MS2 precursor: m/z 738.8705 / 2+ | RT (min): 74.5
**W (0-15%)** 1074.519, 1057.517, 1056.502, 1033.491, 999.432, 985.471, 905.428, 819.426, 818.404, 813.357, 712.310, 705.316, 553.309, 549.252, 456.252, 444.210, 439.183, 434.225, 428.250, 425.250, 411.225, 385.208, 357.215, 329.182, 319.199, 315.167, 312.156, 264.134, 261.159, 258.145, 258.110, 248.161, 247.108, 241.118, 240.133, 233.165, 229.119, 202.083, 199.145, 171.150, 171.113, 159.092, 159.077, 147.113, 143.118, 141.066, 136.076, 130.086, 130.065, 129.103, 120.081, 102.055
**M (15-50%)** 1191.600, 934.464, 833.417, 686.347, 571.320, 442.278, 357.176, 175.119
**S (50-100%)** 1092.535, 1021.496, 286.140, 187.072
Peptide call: GEVVASTFDEPAVR
Estimated confidence: 0.99
Modifications: none; Molecular formula: C64H101N17O23; Precursor error: +0.6 ppm; Matched intensity: 74%; Bonds covered: 10 of 13; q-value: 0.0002; Precursor neutral mass: 1475.726 Da
Assignments: 102.055 (imm E); 120.081 (imm F); 143.118 (internal VA-CO); 159.077 (a2+); 171.113 (internal VA); 171.150 (internal VV-CO); 175.119 (y1+); 187.072 (b2+); 199.145 (internal VV); 229.119 (internal EV); 258.145 (a3+); 286.140 (b3+); 357.215 (a4+); 385.208 (b4+); 425.250 (y4-NH3+); 442.278 (y4+); 553.309 (y5-H2O+); 571.320 (y5+); 686.347 (y6+); 833.417 (y7+); 934.464 (y8+); 1021.496 (y9+); 1074.519 (y10-H2O+); 1092.535 (y10+); 1191.600 (y11+)

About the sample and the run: The proteins had been digested by trypsin. Instrument and fragmentation method: Q Exactive HF, HCD.